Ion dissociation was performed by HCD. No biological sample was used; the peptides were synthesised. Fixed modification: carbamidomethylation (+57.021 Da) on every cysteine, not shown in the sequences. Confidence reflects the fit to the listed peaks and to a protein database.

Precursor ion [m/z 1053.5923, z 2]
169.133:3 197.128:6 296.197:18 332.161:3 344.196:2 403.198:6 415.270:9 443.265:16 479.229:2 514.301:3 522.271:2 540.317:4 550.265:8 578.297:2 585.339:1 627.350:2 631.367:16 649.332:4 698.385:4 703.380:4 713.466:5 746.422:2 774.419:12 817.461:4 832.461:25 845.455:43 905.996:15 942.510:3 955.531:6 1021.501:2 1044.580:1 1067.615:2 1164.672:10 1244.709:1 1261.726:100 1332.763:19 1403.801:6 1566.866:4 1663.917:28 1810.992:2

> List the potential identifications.
PVVFPYAAPPPQEPVKTLR, 0.99

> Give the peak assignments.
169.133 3 a2
197.128 6 b2
296.197 18 b3
332.161 3 int. PYA
344.196 2 int. VFP
403.198 6 int. PYAA
415.270 9 a4
443.265 16 b4
479.229 2 int. FPYA
514.301 3 ?
522.271 2 ?
540.317 4 b5
550.265 8 ?
578.297 2 ?
585.339 1 ?
627.350 2 ?
631.367 16 y11^2
649.332 4 ?
698.385 4 ?
703.380 4 b6
713.466 5 y6
746.422 2 a7
774.419 12 b7
817.461 4 a8
832.461 25 y15^2
845.455 43 b8
905.996 15 y16^2
942.510 3 b9
955.531 6 y17^2
1021.501 2 ?
1044.580 1 precursor-H2O^2
1067.615 2 y9
1164.672 10 y10
1244.709 1 y11-NH3
1261.726 100 y11
1332.763 19 y12
1403.801 6 y13
1566.866 4 y14
1663.917 28 y15
1810.992 2 y16

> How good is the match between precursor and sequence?
That is an error of +1.3 ppm, since the calculated m/z is 1053.5909.